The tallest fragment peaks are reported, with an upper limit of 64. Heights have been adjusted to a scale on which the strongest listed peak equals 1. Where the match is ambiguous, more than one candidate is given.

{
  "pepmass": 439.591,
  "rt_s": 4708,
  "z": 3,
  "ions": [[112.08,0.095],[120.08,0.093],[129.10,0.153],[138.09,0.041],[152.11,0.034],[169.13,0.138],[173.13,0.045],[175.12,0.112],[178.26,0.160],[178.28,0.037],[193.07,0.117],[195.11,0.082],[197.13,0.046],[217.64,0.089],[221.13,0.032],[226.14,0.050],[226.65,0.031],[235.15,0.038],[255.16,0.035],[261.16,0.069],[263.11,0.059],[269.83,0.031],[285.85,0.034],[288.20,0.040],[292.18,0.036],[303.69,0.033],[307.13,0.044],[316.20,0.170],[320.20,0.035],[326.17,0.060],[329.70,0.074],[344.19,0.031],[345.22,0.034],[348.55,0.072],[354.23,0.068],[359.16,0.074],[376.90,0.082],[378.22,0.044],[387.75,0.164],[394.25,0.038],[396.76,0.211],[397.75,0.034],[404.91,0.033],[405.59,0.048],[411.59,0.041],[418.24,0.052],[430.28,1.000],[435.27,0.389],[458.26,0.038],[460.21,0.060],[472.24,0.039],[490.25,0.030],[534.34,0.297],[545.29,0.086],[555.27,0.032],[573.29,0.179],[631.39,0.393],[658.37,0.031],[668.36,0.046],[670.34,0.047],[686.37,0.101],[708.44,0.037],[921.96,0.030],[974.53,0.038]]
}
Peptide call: LTKDDIPVFLR - 99%
PTMs: none; Calculated monoisotopic mass: 1315.7500 Da; Matched intensity: 39%; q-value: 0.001; Protein match: Ataxin-10 (ATXN10, Q9UBB4); Measured neutral mass: 1315.751 Da
Annotation: 120.08 (imm(F)), 175.12 (y1), 197.13 (b2-18), 288.20 (y2), 316.20 (y5(2+)), 326.17 (DIP internal), 359.16 (KDD internal), 418.24 (y3-17), 435.27 (y3), 458.26 (b4), 460.21 (TKDD internal), 472.24 (KDDI internal), 534.34 (y4), 545.29 (a5), 555.27 (b5-18), 573.29 (b5), 631.39 (y5), 668.36 (b6-18), 686.37 (b6), 974.53 (y8)

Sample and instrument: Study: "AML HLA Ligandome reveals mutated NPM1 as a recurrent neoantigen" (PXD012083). Derived from Homo sapiens. The sample: clinical group: acute myeloid leukemia; extract: HLA-bound peptides (immunoprecipitation). Proteolytic digestion was not part of the sample preparation. Frag. method: HCD.